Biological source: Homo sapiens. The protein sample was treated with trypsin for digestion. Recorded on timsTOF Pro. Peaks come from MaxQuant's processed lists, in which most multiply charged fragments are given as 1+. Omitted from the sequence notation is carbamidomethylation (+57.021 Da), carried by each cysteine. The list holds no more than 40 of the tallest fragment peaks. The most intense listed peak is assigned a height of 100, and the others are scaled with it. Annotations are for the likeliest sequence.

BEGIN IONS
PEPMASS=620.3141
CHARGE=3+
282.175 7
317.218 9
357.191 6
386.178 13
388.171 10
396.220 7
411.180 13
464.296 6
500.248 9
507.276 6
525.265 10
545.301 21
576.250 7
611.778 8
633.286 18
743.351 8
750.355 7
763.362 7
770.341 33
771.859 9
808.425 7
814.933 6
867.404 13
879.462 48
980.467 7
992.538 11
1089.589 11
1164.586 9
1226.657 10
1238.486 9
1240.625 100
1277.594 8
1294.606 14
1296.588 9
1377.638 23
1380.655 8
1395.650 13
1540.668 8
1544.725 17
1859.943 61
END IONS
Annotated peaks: 317.22 (y3 +VAK); 464.30 (y4 +F); 808.43 (y7 +NET); 879.46 (y8 +A); 992.54 (y9 +L); 1089.59 (y10 +P); 545.30 (y10^2); 1226.66 (y11 +H); 633.29 (b5); 770.34 (b6 +H); 867.40 (b7 +P); 980.47 (b8 +L); 1294.61 (b11 +ANE); 1395.65 (b12 +T); 771.86 (b13^2 +F); 1277.59 (b11-NH3); 1377.64 (b12-H2O); 763.36 (b13-NH3^2); 411.18 (CLH internal); 525.27 (PLANE internal)
Peptide call: CAKCLHPLANETFVAK
Confidence in the match: high
Modified residues: only the fixed ones | Elemental formula: C81H131N23O23S2 | Monoisotopic mass: 1857.9230 Da | Mass error: -1.3 ppm | Cleavages seen: 8 of 15 | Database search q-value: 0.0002 | Source protein: Four and a half LIM domains protein 1 (FHL1, Q13642) | Protein positions: 68-83 | Species: Homo sapiens